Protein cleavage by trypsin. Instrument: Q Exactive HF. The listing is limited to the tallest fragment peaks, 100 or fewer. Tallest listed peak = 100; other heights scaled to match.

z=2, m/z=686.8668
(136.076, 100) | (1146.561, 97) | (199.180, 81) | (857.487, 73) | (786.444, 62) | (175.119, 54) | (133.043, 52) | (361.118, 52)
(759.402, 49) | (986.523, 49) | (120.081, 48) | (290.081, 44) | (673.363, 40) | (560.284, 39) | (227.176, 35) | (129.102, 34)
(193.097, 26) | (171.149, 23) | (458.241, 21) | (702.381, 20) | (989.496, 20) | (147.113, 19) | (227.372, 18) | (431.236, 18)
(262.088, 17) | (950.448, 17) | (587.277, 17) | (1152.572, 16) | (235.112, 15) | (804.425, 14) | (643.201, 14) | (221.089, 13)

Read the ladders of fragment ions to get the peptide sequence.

Converting the precursor at m/z 686.8668 (2+) to neutral mass gives 1371.719 Da.

The y ions, taken from the C-terminus, build up from water plus a proton (19.018):
y1 175.119: +156.101 = R
y 431.236: +256.117 = possibly Q + Q
y 560.284: +129.048 = E
y 673.363: +113.079 = L/I
y 786.444: +113.081 = L/I
y 857.487: +71.043 = A
y 986.523: +129.036 = E
y 1146.561: +160.038 = C(+57.02)
Delta mass, final y ion to intact peptide (MH+): 226.17 = possibly L/I + L/I

From the N-terminus, the b series, with one proton (1.007) as its origin:
b2 227.176: +226.169 = possibly L/I + L/I
b 587.277: +360.101 = an unresolved gap

Putting the steps together: [226.169]C(cam)EALLE[256.117]R. This is not a full sequence. L = Leu or Ile.

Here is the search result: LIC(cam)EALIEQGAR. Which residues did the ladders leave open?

Gap 226.169 -> LI (226.168)
Gap 256.117 -> QGA (256.117)
Total: 1371.718 Da calculated, 1371.719 Da from the precursor.

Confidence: 0.99
Peak identities: 133.043 -> imm(C(cam)), 175.119 -> y1, 199.180 -> a2, 227.176 -> b2, 262.088 -> int C(cam)E-CO, 290.081 -> int C(cam)E, 361.118 -> int C(cam)EA, 431.236 -> y4, 560.284 -> y5, 587.277 -> b5, 673.363 -> y6, 786.444 -> y7, 857.487 -> y8, 986.523 -> y9, 1146.561 -> y10